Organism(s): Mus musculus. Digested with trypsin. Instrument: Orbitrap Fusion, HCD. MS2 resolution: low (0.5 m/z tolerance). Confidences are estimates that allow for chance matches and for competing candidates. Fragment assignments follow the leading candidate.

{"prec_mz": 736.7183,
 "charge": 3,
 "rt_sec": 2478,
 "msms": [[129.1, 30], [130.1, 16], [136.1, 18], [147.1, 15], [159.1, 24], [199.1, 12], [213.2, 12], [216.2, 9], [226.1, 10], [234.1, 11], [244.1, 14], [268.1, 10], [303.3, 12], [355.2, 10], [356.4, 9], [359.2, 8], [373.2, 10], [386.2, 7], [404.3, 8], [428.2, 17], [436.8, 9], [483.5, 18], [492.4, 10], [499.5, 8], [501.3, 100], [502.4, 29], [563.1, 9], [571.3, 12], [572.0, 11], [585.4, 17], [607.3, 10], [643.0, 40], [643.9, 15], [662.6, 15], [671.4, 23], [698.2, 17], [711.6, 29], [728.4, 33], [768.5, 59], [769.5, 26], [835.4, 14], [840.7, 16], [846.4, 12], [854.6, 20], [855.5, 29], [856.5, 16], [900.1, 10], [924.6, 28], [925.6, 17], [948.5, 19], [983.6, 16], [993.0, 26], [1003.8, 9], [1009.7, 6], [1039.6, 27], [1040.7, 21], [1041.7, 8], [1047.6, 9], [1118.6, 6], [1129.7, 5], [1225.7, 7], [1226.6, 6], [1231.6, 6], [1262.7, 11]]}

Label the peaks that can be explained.
y1 (147.1), y2 (234.1), y4 (404.3), y5 (501.3), y7 (711.6), y8 (768.5), y10 (924.6), y11 (1039.6), y12 (1225.7), b7 (855.5), b7 2+ (428.2), b8 (983.6), b8 2+ (492.4), b9 2+ (585.4), b10 2+ (643.0), b11 2+ (671.4), y1-H2O (129.1), y2-H2O (216.2), b11-H2O 2+ (662.6), b15 2+ or y16-H2O 2+ (854.6), imm(W) (159.1), y5 iso1 (502.4), y8 iso1 (769.5), b7 iso1 (856.5), y10 iso1 (925.6), y12 iso1 (1226.6)

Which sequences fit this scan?
KRTPQEDQWDGVGPIPGLSK
Confidence: very strong

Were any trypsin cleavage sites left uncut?
Count: 2. Location: after K1 and R2.

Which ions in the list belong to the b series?
b7, b8, b9, b10 and b11.

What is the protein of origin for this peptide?
Plakophilin-4 (Pkp4, Q68FH0), residues 793 to 812.

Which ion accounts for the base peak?
What appears at m/z 501.3 is y5, namely the last 5 residues (PGLSK), charge 1+.